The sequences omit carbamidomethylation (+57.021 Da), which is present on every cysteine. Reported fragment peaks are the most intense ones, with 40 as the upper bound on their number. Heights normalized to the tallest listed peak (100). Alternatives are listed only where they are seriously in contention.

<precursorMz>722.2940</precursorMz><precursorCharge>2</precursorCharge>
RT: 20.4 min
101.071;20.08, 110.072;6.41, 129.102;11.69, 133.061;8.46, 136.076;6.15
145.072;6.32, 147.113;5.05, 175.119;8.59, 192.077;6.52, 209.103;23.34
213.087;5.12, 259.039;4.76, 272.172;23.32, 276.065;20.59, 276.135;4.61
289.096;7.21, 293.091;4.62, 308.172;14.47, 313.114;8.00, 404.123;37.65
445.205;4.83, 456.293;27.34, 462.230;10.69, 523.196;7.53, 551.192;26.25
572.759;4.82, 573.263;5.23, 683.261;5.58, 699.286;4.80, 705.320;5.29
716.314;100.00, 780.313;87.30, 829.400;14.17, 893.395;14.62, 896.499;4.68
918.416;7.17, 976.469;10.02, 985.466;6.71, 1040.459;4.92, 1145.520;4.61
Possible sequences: {"DCQFLPGGSM[Oxidation]CR": "almost certain"}
Modified residues: oxidation on M10 | Chemical formula: C57H90N18O20S3 | Calculated mass: 1442.5741 Da | Error: -0.4 ppm
What each peak is: y1 at 175.12 | y6 at 683.26 | y7 at 780.31 | y8 at 893.40 | y9 at 1040.46 | b2 at 276.07 | b3 at 404.12 | b4 at 551.19 | y7-CH4SO at 716.31 | y8-CH4SO at 829.40 | y9-CH4SO at 976.47 | a4 at 523.20 | immonium Q at 101.07

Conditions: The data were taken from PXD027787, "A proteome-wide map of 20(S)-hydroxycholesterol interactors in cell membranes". Taxonomy: Mus musculus. Recorded for this sample: strain: NIH3T3; material: cell lysate; extract: biotinylated 20(S)-hydroxycholesterol probe pulldown. Digestion protease: trypsin. Acquired with HCD fragmentation.